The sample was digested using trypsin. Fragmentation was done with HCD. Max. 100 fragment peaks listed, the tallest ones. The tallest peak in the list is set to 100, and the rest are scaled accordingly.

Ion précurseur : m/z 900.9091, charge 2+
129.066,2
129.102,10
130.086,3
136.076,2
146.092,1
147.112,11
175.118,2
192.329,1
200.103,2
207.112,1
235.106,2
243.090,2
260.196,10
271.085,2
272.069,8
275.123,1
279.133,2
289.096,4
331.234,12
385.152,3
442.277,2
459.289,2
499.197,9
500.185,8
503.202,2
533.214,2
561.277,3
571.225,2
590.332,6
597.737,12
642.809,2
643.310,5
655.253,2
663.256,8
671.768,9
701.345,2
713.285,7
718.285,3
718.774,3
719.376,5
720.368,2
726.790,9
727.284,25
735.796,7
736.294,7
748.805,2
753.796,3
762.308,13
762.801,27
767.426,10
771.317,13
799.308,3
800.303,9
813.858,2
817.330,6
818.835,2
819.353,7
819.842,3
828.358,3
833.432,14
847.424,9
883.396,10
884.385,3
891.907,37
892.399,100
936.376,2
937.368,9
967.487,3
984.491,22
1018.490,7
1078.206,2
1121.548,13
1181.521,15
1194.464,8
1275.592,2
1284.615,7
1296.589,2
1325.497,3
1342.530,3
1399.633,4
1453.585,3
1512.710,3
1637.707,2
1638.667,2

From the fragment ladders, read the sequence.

A neutral mass of 1799.804 Da follows from the precursor at m/z 900.9091 with charge 2+.

Take water plus a proton (19.018) as the start and read the y series from the C-terminus:
y1 147.112: +128.094 = K
y2 260.196: +113.084 = L/I
y3 331.234: +71.038 = A
y4 459.289: +128.055 = Q
y5 590.332: +131.043 = M
y6 719.376: +129.044 = E
y7 847.424: +128.048 = Q
y8 984.491: +137.067 = H
y9 1121.548: +137.057 = H
y10 1284.615: +163.067 = Y
y11 1399.633: +115.018 = D
y12 1512.710: +113.077 = L/I
Delta mass, final y ion to intact peptide (MH+): 288.10 = a gap that could be C(+57.02) + Q

b ladder, starting at 1.007 for a proton, read from the N-terminus:
b2 289.096: +288.089 = a gap that could be C(+57.02) + Q
b ion 817.330: +528.234 = a gap, left open
b ion 1342.530: +525.200 = a gap, left open

What the steps support is [288.089]LDYHHQEMQALK; they leave the rest open. Read L as L or I.

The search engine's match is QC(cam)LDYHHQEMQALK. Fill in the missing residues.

QC(cam) accounts for the 288.089 gap (calc. 288.089).
Its calculated mass is 1799.808 Da, and the precursor gives 1799.804.

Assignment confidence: firm, 99%
Assigned peaks: y1-H2O at 129.102, y1-NH3 at 130.086, immonium Y at 136.076, y1 at 147.112, QA internal at 200.103, y2 at 260.196, b2-H2O at 271.085, b2-NH3 at 272.069, HH internal at 275.123, b2 at 289.096, y3 at 331.234, b3-NH3 at 385.152, y4 at 459.289, b4-H2O at 499.197, b4-NH3 at 500.185, b8-NH3++ at 533.214, y9++ at 561.277, y5 at 590.332, b9-NH3++ at 597.737, y10++ at 642.809, b10++ at 671.768, y6 at 719.376, b11-H2O++ at 726.790, b11-NH3++ at 727.284, b11++ at 735.796, b11++ M+1 at 736.294, b12-H2O++ at 762.308, b12-NH3++ at 762.801, b12++ at 771.317, b6-H2O at 799.308, b6-NH3 at 800.303, b6 at 817.330, b13-NH3++ at 819.353, y13-NH3++ at 828.358, y7 at 847.424, prec-H2O++ at 891.907, prec-NH3++ at 892.399, b7-H2O at 936.376, b7-NH3 at 937.368, y8 at 984.491, y9 at 1121.548, b9-NH3 at 1194.464, y10 at 1284.615, b10-NH3 at 1325.497, b10 at 1342.530, y11 at 1399.633, y12 at 1512.710